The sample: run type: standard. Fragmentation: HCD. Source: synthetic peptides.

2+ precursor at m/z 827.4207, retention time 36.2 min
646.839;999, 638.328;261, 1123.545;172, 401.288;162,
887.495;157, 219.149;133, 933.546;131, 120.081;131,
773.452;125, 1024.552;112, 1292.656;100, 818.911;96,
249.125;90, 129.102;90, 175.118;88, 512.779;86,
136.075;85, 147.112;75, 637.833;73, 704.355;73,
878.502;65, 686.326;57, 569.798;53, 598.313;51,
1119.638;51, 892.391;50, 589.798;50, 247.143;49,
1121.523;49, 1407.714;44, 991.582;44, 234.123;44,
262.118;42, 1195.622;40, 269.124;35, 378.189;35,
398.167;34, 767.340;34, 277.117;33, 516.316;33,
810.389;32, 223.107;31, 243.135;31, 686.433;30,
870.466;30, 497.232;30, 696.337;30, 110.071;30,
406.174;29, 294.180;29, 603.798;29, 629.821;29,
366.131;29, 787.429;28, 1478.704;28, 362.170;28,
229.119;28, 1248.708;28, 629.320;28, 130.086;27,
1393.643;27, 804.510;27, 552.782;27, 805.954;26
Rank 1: FVDPGNHNSGIDLLR
Probability: 0.99
Molecular formula: C72H112N22O23
Matched intensity: 66%
Bond coverage: 11 of 14
Annotated peaks: 175.118: y1, 401.288: y3, 516.316: y4, 686.433: y6, 773.452: y7, 887.495: y8, 1024.552: y9, 512.779: y9^2, 569.798: y10^2, 1195.622: y11, 598.313: y11^2, 1292.656: y12, 646.839: y12^2, 1407.714: y13, 704.355: y13^2, 247.143: b2, 362.170: b3, 767.340: b7, 870.466: y8-17, 589.798: y11-17^2, 637.833: y12-18^2, 638.328: y12-17^2, 1121.523: b11-17, 219.149: a2, 818.911: precursor-17^2, 229.119: internal ID, 269.124: internal PGN, 110.071: immonium H, 120.081: immonium F